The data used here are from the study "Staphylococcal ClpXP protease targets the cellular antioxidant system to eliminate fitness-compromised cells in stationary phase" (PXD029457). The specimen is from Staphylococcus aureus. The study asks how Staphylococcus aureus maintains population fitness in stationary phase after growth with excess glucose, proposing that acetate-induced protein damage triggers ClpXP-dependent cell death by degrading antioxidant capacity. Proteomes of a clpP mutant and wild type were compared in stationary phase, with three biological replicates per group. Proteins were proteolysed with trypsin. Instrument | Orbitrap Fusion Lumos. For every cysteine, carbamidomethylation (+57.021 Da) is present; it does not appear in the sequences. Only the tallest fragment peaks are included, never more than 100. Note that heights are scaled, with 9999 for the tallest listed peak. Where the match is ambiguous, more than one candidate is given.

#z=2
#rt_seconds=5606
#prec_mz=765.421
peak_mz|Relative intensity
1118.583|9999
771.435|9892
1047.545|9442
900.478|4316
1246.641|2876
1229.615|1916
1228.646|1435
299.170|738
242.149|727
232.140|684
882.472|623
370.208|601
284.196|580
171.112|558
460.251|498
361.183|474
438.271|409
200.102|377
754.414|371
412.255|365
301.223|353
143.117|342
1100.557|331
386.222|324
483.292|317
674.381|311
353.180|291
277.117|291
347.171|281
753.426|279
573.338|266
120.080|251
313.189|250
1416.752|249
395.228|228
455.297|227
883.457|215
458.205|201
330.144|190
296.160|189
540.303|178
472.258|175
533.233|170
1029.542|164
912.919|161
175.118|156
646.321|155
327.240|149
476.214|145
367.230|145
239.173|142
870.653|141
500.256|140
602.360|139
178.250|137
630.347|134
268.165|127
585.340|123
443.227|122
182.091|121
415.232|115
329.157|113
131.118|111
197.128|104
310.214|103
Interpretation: LGIQAFEPTLVEGR
Est. probability: 99%
Lower-ranked matches: none close
Mods: none; Formula: C69H112N18O21; Matched intensity: 89%; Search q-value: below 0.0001
Labelled peaks: 120.080 is imm F; 143.117 is a2; 171.112 is b2; 175.118 is y1; 200.102 is internal-QA; 232.140 is y2; 242.149 is internal-IQ; 277.117 is internal-FE; 284.196 is b3; 299.170 is internal-GIQ; 313.189 is internal-IQA; 347.171 is internal-QAF; 361.183 is y3; 370.208 is internal-GIQA; 386.222 is y7^2+; 395.228 is b4-NH3; 412.255 is b4; 443.227 is y4-NH3; 455.297 is a5; 460.251 is y4; 476.214 is internal-QAFE; 483.292 is b5; 540.303 is internal-PTLVE; 573.338 is y5; 674.381 is y6; 753.426 is y7-H2O; 754.414 is y7-NH3; 771.435 is y7; 882.472 is y8-H2O; 883.457 is y8-NH3; 900.478 is y8; 1029.542 is y9-H2O; 1047.545 is y9; 1118.583 is y10; 1229.615 is y11-NH3; 1246.641 is y11; 1416.752 is y13